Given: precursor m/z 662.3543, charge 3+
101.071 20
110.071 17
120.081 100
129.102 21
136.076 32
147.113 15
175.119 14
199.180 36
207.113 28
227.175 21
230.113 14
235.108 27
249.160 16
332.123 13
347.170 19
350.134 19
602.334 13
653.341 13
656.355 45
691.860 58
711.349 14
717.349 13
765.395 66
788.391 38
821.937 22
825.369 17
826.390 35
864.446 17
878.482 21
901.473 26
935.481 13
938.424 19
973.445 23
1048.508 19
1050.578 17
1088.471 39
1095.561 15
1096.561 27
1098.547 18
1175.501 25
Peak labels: 147.11 (y1) | 602.33 (y5) | 691.86 (y13++) | 765.40 (y14++) | 821.94 (y15++) | 878.48 (y16++) | 230.11 (b2) | 129.10 (y1-H2O) | 101.07 (a1) | 656.36 (precursor-H2O+++) | 110.07 (immonium H) | 120.08 (immonium F)
Putative IDs:
* QTLLFGGLESISHNANRK, 0.90
Modified residues: none | Formula: C86H141N27O27 | Theoretical neutral mass: 1984.0490 Da | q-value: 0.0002 | Protein match: Phenylalanine--tRNA ligase beta subunit (pheT, A0A6N2S8Z9) | Location: 563-580 | Order not fixed by the main ion series: Q1-T2, G6-H13, N14-R17
Probably co-isolated: LYM(ox)IADNDVVR, charge 2, m/z 662.83; its peaks: 175.12 (y1) | 717.35 (y6) | 788.39 (y7) | 901.47 (y8) | 1048.51 (y9)

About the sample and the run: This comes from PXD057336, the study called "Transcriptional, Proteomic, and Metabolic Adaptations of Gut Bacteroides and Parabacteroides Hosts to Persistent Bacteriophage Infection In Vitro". The proteins had been digested by trypsin. Note that the data were acquired on Orbitrap Exploris 480 with HCD fragmentation.